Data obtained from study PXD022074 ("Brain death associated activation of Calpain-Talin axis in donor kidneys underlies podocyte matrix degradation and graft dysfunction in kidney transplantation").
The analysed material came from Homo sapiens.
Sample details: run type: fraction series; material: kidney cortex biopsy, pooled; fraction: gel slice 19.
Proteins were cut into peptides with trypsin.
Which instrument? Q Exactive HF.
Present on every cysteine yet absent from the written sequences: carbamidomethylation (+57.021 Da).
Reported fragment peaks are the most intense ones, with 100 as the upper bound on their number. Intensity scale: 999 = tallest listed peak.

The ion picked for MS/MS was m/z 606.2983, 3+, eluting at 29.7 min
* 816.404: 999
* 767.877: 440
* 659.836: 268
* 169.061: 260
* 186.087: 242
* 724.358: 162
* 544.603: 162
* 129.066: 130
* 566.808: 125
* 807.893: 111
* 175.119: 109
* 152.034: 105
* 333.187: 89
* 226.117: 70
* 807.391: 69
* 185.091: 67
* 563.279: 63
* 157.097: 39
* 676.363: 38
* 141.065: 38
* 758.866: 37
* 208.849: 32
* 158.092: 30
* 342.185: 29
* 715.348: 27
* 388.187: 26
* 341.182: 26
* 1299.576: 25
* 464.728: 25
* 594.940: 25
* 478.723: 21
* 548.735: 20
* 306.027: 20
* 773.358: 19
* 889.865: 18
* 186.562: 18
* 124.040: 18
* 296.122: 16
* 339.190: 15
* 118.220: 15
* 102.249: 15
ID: GQPSEGESRNVLTESAR - firm
Mods: none | Formula: C72H121N25O30 | Calculated monoisotopic mass: 1815.8711 Da | Precursor error: +1.1 ppm | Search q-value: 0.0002 | Source protein: Glutamine amidotransferase-like class 1 domain-containing protein 3, mitochondrial (GATD3, P0DPI2) | Location: 95-111 | Protein's organism: Homo sapiens | Precursor neutral mass: 1815.873 Da | Stretches of unproven order: G1-Q2, G6-E7, S8-V11, T13-E14, S15-A16
Marked peaks:
y15^2 816.404
y14^2 767.877
y12^2 659.836
b2-NH3 169.061
b2 186.087
y13^2 724.358
y15^3 544.603
y10^2 566.808
y15-NH3^2 807.893
y1 175.119
y3 333.187
internal-QP 226.117
y15-H2O^2 807.391
internal-PS 185.091
y5 563.279
internal-PS-CO 157.097
y6 676.363
y14-H2O^2 758.866
a2 158.092